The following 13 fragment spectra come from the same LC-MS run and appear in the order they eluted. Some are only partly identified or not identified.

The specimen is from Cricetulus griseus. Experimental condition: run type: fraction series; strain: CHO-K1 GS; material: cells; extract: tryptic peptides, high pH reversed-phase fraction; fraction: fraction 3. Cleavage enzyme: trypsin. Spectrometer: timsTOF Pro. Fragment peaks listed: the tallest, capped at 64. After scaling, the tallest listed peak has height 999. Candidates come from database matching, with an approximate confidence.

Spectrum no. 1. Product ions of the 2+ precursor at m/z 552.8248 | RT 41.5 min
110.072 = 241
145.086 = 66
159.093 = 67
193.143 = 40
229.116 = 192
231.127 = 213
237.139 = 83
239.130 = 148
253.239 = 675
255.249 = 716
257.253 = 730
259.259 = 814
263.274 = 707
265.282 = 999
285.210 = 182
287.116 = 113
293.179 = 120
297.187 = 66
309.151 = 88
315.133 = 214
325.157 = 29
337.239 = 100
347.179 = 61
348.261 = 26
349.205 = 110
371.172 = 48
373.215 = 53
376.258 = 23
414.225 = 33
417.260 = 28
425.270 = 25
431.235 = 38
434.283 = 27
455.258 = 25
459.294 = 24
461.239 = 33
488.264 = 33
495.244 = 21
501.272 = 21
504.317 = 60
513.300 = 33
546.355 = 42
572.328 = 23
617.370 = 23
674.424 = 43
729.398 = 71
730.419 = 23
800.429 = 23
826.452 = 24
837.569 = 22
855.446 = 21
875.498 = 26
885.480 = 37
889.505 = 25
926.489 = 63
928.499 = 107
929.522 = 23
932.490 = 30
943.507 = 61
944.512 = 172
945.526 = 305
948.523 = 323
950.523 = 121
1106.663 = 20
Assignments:
y4 431.235
y5 488.264
y8 729.398
b1 376.258
b3 504.317
b5 674.424
a1 348.261
Leading candidate: [TMTpro]-AAGLGAQGR (0.90)
Calculated monoisotopic mass: 1103.6372 Da; Precursor mass error: -1.9 ppm; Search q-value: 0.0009

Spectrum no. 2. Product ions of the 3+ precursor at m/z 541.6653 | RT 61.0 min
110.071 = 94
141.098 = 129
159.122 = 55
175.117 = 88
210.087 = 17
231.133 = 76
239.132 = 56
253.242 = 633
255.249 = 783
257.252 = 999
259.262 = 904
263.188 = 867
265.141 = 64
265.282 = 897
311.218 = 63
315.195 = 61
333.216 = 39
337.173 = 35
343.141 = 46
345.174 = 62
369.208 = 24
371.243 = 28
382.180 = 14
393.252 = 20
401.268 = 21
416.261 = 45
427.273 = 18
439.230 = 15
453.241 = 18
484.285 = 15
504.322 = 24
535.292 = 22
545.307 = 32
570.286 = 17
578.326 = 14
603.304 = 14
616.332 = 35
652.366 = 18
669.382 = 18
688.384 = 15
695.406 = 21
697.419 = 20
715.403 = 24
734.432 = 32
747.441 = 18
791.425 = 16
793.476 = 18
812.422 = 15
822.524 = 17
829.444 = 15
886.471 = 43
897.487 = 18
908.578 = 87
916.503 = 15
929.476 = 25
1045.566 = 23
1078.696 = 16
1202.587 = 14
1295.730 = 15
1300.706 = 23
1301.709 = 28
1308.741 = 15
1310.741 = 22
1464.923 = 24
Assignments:
y1 175.117
y3 416.261
y4 545.307
y5 616.332
y6 715.403
y7 829.444
y8 886.471
b3 908.578
b4++ 504.322
b5 1078.696
y7-NH3 812.422
Leading candidate: [TMTpro]-K[TMTpro]GNVAEQLR (0.90)
Calculated monoisotopic mass: 1621.9761 Da; Precursor mass error: -1.2 ppm; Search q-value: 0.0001; From protein: Prostaglandin reductase 2 (Ptgr2, A0A9J7G261); Protein positions: 243-251; Species: Cricetulus griseus

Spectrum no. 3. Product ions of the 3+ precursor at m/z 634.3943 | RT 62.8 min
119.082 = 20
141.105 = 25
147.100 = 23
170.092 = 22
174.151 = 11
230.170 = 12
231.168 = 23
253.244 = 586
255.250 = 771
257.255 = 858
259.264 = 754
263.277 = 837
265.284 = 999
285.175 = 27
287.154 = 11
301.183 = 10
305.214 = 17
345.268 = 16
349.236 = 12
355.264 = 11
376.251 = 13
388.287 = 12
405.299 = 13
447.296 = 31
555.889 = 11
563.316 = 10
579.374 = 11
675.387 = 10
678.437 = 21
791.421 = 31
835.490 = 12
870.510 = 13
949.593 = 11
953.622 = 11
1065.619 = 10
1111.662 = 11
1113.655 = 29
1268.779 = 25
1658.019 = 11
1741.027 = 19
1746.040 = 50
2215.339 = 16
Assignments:
y2 579.374
y3 678.437
y4++ 555.889
b1 376.251
b2 447.296
b6 791.421
intact tag 305.214
Leading candidate: [TMTpro]-AAAASDK[TMTpro]VQK[TMTpro] (0.90)
Calculated monoisotopic mass: 1900.1563 Da; Precursor mass error: +2.5 ppm; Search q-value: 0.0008; From protein: Vitamin K-dependent gamma-carboxylase (Ggcx, G3HPZ1); Protein positions: 10-19; Species: Cricetulus griseus

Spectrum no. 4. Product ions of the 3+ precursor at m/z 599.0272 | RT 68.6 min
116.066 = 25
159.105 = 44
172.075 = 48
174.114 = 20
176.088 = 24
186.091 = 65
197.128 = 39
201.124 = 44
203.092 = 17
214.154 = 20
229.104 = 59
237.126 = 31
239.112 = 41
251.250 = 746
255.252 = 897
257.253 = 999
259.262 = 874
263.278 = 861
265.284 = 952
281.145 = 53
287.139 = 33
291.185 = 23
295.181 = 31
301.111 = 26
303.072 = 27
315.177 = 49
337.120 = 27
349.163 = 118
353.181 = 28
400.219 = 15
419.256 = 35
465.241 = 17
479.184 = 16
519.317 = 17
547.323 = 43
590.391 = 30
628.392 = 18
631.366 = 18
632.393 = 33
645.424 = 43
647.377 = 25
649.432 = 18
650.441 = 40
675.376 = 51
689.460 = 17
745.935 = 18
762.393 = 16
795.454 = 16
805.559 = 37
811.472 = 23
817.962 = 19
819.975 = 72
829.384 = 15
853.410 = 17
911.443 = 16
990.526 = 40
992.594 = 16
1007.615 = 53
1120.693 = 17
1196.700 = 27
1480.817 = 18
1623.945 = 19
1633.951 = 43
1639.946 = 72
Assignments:
y4 805.559
y6 1007.615
y7 1120.693
b2 419.256
b3 547.323
b4 675.376
b7 990.526
y2-NH3 590.391
y3-NH3 689.460
a3 519.317
a4 647.377
Leading candidate: [TMTpro]-GGQQISDVVK[TMTpro]R (0.90)
Calculated monoisotopic mass: 1794.0609 Da; Precursor mass error: -0.6 ppm; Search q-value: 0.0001; From protein: Ribosome quality control complex subunit NEMF (LOC100771080, A0A8C2MHG6); Protein positions: 928-938; Species: Cricetulus griseus

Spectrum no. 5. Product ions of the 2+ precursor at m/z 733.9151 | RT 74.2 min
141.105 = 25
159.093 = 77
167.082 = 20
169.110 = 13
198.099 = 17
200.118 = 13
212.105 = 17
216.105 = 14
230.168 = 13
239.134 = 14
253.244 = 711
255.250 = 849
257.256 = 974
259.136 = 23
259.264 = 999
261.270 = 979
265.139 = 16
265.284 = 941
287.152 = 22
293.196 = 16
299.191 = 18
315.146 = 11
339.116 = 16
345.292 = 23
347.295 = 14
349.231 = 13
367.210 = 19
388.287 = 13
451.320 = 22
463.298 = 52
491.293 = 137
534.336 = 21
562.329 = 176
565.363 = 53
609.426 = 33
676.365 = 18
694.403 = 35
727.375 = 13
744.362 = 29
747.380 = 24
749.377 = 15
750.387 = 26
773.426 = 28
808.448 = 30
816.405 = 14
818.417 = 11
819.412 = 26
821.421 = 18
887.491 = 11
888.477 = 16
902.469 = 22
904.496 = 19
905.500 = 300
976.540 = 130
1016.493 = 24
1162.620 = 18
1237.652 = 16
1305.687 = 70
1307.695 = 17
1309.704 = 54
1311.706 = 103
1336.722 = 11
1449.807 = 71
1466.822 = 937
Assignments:
y1 451.320
y2 565.363
y3 694.403
y4 808.448
y5 905.500
y6 976.540
b1 491.293
b2 562.329
b4 773.426
b5 902.469
y5-H2O 887.491
y5-NH3 888.477
a1 463.298
a2 534.336
prec 1466.822
W immonium 159.093
Leading candidate: [TMTpro]-WAPNENK[TMTpro] (0.90)
Calculated monoisotopic mass: 1465.8175 Da; Precursor mass error: -1.2 ppm; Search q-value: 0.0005

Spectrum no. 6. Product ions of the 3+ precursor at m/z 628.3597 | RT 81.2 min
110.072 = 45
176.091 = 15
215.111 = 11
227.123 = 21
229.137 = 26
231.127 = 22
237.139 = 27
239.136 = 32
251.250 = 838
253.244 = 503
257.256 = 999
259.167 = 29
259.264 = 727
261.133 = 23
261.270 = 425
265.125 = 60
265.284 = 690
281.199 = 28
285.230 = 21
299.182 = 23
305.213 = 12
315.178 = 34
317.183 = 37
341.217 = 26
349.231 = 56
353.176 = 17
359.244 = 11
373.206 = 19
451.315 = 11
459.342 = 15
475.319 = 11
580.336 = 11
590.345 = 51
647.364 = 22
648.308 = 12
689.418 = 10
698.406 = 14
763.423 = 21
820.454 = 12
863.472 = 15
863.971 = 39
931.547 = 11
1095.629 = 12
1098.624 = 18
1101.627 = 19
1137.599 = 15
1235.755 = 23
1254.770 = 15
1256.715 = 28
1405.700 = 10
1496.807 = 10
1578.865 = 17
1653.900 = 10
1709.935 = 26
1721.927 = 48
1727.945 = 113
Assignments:
y3 359.244
y5 648.308
y8++ 647.364
b2 475.319
b3 590.345
b4 689.418
b6 1235.755
b7++ 698.406
intact tag 305.213
Leading candidate: [TMTpro]-GLDVNK[TMTpro]C[Carbamidomethyl]EIAR (0.90)
Calculated monoisotopic mass: 1882.0592 Da; Precursor mass error: -1.0 ppm; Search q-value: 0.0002

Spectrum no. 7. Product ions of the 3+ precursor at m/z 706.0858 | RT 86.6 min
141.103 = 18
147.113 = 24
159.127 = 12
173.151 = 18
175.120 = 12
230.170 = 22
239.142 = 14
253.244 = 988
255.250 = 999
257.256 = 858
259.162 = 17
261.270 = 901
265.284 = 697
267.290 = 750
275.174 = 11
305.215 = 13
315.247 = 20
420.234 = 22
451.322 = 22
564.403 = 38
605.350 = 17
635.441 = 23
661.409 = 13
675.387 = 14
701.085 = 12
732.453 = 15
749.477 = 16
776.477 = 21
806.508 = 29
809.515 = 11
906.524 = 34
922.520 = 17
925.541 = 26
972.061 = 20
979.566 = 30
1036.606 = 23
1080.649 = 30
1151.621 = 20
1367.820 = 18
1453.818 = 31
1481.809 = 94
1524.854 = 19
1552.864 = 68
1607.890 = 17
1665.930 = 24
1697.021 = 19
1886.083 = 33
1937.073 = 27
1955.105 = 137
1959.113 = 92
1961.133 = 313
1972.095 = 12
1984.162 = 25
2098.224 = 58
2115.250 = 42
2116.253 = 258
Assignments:
y1 451.322
y2 564.403
y3 635.441
y4 749.477
y5 806.508
y7 1036.606
y8 1151.621
y10 1697.021
b1 420.234
b4 1080.649
b5++ 605.350
b8 1481.809
b9 1552.864
b10 1665.930
y4-NH3 732.453
b7-H2O++ 675.387
a8 1453.818
a9 1524.854
prec 2116.253
intact tag 305.215
Leading candidate: [TMTpro]-DK[TMTpro]LDETGNALK[TMTpro] (0.90)
Calculated monoisotopic mass: 2115.2357 Da; Precursor mass error: -0.1 ppm; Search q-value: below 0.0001; From protein: DNA topoisomerase 2-alpha (TOP2A, P41515); Protein positions: 276-286; Species: Cricetulus griseus

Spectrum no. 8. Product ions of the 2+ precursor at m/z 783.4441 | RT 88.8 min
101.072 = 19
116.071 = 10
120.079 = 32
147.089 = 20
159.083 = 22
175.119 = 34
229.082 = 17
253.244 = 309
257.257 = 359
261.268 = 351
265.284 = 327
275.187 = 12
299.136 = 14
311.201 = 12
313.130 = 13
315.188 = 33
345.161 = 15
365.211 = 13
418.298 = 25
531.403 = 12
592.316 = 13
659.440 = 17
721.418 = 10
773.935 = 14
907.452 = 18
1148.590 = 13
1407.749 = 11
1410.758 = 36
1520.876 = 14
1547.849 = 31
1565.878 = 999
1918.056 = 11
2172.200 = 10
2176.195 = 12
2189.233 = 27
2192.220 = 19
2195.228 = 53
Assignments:
y1 175.119
y9 907.452
y11 1148.590
b1 418.298
b3 659.440
prec 1565.878
Q immonium 101.072
Leading candidate: [TMTpro]-LLQVETASSSAR (0.90)
Calculated monoisotopic mass: 1564.8745 Da; Precursor mass error: -0.6 ppm; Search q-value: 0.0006

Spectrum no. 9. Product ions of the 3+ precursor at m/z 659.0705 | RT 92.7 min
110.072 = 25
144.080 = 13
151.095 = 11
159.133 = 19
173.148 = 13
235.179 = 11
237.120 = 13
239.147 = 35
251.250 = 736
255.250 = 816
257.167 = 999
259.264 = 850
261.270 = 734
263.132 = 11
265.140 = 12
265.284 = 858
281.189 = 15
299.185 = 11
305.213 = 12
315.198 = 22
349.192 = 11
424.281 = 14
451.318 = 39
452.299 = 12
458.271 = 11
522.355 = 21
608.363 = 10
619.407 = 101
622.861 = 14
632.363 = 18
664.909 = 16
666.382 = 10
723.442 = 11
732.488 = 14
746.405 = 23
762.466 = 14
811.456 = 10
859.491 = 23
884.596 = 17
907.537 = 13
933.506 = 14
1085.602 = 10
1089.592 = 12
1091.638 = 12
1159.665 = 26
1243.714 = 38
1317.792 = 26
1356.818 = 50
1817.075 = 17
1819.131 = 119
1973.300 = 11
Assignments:
y1 451.318
y2 522.355
y3 619.407
y4 732.488
y8++ 762.466
b5 1243.714
intact tag 305.213
Leading candidate: [TMTpro]-FK[TMTpro]ETELPAK[TMTpro] (0.45) or [TMTpro]-FK[TMTpro]ETEIPAK[TMTpro] (0.45)
I/L variants: identical fragment masses.

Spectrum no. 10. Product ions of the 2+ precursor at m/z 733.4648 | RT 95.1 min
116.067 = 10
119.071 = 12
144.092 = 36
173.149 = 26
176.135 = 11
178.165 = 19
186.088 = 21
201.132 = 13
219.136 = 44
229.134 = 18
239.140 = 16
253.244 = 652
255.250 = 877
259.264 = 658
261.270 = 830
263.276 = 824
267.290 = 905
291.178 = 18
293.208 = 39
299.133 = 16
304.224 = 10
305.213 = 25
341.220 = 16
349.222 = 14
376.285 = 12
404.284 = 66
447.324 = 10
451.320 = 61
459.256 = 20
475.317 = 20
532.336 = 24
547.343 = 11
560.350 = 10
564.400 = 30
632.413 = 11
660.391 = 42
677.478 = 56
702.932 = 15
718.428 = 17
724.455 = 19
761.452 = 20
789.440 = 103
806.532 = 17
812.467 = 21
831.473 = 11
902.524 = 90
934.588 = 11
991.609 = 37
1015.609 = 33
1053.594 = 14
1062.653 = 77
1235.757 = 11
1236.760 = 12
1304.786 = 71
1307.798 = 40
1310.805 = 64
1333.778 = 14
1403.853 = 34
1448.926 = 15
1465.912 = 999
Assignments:
y1 451.320
y2 564.400
y3 677.478
y4 806.532
y5 934.588
y6 991.609
y7 1062.653
b1 404.284
b2 475.317
b3 532.336
b4 660.391
b5 789.440
b6 902.524
b7 1015.609
a1 376.285
a2 447.324
prec-H2O++ 724.455
prec 1465.912
intact tag 305.213
Leading candidate: [TMTpro]-VAGQELLK[TMTpro] (0.90)
Calculated monoisotopic mass: 1464.9161 Da; Precursor mass error: -0.7 ppm; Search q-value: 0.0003; From protein: Intercellular adhesion molecule 1 (ICAM1, Q9ERF7); Protein positions: 373-380; Species: Cricetulus griseus

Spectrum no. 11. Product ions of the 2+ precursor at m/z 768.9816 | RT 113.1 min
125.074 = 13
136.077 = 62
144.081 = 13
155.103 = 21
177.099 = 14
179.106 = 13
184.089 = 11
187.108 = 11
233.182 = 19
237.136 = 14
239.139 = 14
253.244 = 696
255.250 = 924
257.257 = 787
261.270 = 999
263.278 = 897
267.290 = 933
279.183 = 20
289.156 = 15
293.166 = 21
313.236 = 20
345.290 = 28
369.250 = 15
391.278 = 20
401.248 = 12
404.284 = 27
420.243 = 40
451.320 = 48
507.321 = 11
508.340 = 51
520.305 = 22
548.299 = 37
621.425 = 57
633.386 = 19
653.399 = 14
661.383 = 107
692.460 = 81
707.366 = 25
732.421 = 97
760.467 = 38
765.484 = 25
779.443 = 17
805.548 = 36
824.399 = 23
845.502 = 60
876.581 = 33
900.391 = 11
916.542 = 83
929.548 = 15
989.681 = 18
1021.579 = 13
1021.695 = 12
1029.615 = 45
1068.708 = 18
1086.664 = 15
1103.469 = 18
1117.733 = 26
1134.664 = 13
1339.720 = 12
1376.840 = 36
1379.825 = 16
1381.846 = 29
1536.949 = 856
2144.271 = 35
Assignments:
y1 451.320
y2 508.340
y3 621.425
y4 692.460
y5 805.548
y6 876.581
y7 989.681
y8 1117.733
b1 420.243
b2 548.299
b3 661.383
b4 732.421
b5 845.502
b6 916.542
b7 1029.615
b8 1086.664
a2 520.305
a3 633.386
prec-NH3++ 760.467
Leading candidate: [TMTpro]-DQLALAIGK[TMTpro] (0.90)
Calculated monoisotopic mass: 1535.9532 Da; Precursor mass error: -3.0 ppm; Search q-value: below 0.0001; From protein: Elongation factor Ts, mitochondrial (Tsfm, G3HW62); Protein positions: 183-191; Species: Cricetulus griseus

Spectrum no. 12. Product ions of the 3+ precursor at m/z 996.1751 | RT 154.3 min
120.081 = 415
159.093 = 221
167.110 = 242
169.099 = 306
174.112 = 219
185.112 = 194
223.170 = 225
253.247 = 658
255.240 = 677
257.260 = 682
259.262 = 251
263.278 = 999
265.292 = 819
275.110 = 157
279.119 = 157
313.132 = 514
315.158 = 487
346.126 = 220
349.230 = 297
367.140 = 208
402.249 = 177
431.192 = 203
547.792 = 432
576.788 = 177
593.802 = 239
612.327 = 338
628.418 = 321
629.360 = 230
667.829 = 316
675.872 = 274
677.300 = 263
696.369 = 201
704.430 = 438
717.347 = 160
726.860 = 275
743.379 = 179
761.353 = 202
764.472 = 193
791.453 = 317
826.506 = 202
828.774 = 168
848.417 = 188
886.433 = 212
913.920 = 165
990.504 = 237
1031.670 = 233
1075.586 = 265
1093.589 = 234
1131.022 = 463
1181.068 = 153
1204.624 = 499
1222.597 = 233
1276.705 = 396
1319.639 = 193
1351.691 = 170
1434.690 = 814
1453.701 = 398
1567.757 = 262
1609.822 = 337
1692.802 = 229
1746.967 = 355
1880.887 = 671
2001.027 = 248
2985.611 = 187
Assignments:
y4 402.249
y6 628.418
b4 704.430
b8 1093.589
y12-H2O++ 629.360
b8-H2O 1075.586
b9-H2O 1204.624
prec-NH3+++ 990.504
internal SEE 346.126
internal QSTN 431.192
F immonium 120.081
Leading candidate: [TMTpro]-VTAQSTNSEETMQGEFNTVLLAVGR (0.90)
Calculated monoisotopic mass: 2985.5038 Da; Precursor mass error: -0.1 ppm; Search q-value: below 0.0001

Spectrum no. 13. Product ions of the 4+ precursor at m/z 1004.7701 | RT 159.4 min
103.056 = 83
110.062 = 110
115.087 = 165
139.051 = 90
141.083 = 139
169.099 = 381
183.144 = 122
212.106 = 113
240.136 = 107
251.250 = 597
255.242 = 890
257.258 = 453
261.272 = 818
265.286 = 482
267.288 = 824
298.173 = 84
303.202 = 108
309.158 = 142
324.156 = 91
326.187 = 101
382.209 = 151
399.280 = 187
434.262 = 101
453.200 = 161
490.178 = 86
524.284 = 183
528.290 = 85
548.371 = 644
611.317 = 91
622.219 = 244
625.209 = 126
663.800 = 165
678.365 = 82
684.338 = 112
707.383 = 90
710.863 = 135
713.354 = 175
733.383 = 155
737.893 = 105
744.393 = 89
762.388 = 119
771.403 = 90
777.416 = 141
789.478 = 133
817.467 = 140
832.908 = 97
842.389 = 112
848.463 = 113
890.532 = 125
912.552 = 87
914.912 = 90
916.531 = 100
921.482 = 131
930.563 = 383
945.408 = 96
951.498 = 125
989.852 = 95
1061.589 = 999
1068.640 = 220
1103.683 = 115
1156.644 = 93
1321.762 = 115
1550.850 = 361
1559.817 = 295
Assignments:
y2 548.371
y11++ 744.393
b5 817.467
b7 1061.589
y12-NH3++ 771.403
a5 789.478
Leading candidate: [TMTpro]-IQDVGLMPMGGM[Oxidation]MPGAVPAAAAAAPEVAEGEDIPK[TMTpro] (0.20) or [TMTpro]-IQDVGLMPMGGMM[Oxidation]PGAVPAAAAAAPEVAEGEDIPK[TMTpro] (0.20) or [TMTpro]-IQDVGLMPM[Oxidation]GGMMPGAVPAAAAAAPEVAEGEDIPK[TMTpro] (0.20)
The doubt is over which residue is modified.